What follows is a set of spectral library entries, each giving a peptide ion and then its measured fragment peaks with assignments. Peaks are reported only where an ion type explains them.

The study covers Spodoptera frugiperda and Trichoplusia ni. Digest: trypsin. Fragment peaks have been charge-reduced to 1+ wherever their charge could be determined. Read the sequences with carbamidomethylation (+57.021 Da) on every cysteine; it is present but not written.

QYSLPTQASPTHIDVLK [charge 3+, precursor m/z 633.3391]
129.102|92 "y1-H2O", 130.086|76 "y1-NH3", 136.076|69 "imm. Y", 147.113|145 "y1", 171.113|103 "int(PT-CO)"
181.097|61 "int(PT-H2O)", 199.107|86 "int(PT)", 230.113|37 "int(TQ)", 260.197|97 "y2", 264.134|247 "a2"
274.118|73 "b2-H2O", 275.103|89 "b2-NH3", 292.129|93 "b2", 359.265|97 "y3", 361.150|80 "b3-H2O"
362.133|130 "b3-NH3", 379.161|69 "b3", 398.201|73 "int(PTQA)", 474.230|258 "b4-H2O", 474.296|58 "y4"
505.287|67 "y9^2", 564.281|108 "int(PTHID)", 587.374|76 "y5", 663.343|84 "int(PTHIDV)", 672.338|77 "b6-H2O"
724.436|138 "y6", 800.398|63 "b7-H2O", 871.435|34 "b8-H2O", 922.539|999 "y8", 1009.569|457 "y9"
1080.602|536 "y10", 1191.631|106 "y11-NH3", 1208.668|36 "y11", 1309.710|281 "y12", 1388.744|165 "y13-H2O"
1406.764|965 "y13"
Confidence: 99%

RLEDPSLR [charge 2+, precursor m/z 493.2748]
157.108|13 "y1-H2O", 158.093|11 "y1-NH3", 175.119|67 "y1", 271.176|12 "y2-NH3", 399.236|22 "b3"
454.278|16 "y4-H2O", 455.267|23 "y4-NH3", 472.288|586 "y4", 497.236|76 "b4-NH3", 514.263|509 "b4"
680.336|22 "b6-H2O", 698.347|42 "b6", 716.360|15 "y6", 783.440|36 "a7", 811.432|33 "b7"
829.442|32 "y7", 985.543|999 "precursor"
Confidence: 99%

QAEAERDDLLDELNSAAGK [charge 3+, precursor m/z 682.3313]
129.103|98 "y1-H2O", 147.113|81 "y1", 172.109|89 "a2", 182.093|69 "b2-H2O", 183.077|75 "b2-NH3"
186.124|59 "y2-H2O", 200.103|65 "b2", 201.123|123 "int(DL-CO)", 204.135|258 "y2", 229.119|115 "int(DL)"
245.077|82 "int(DE)", 275.171|264 "y3", 312.118|85 "b3-NH3", 346.208|89 "y4", 358.164|51 "int(LDE)"
387.161|43 "int(RDD)", 433.241|200 "y5", 530.256|55 "y6-NH3", 547.284|380 "y6", 660.369|297 "y7"
771.397|83 "y8-H2O", 789.413|269 "y8", 886.423|91 "y9-H2O", 897.369|313 "b8-H2O", 898.356|999 "b8-NH3"
904.437|784 "y9", 914.436|43 "y17-H2O^2", 915.385|137 "b8", 1010.453|203 "b9-H2O", 1011.442|951 "b9-NH3"
1017.523|146 "y10", 1028.458|144 "b9", 1123.542|80 "b10-H2O", 1124.524|172 "b10-NH3", 1130.603|68 "y11"
1238.562|337 "b11-H2O", 1367.609|412 "b12-H2O", 1480.687|111 "b13-H2O", 1594.732|159 "b14-H2O", 1681.775|88 "b15-H2O"
1716.830|149 "y16", 1845.880|503 "y17", 1916.922|209 "y18"
Confidence: 99%

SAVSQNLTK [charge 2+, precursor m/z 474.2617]
131.082|388 "a2", 147.113|58 "y1", 159.077|406 "b2", 248.162|58 "y2", 361.243|32 "y3"
386.217|184 "y7-H2O^2", 443.225|38 "int(SQNL)", 603.346|56 "y5", 672.365|55 "y6-H2O", 690.379|999 "y6"
789.446|562 "y7"
Confidence: 99%

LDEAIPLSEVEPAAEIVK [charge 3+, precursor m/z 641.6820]
183.150|100 "int(IP-CO)", 201.123|94 "a2", 211.143|96 "int(IP)", 229.118|226 "b2", 316.113|193 "int(DEA)"
364.223|261 "y7^2", 369.177|92 "int(EPAA)", 427.220|111 "int(PLSE)", 429.197|356 "b4", 482.258|74 "int(PAAEI)"
542.286|102 "b5", 639.335|86 "b6", 691.392|77 "y13^2", 727.438|999 "y7", 856.473|78 "y8"
955.561|381 "y9", 1084.589|81 "y10", 1171.621|112 "y11"
Confidence: 99%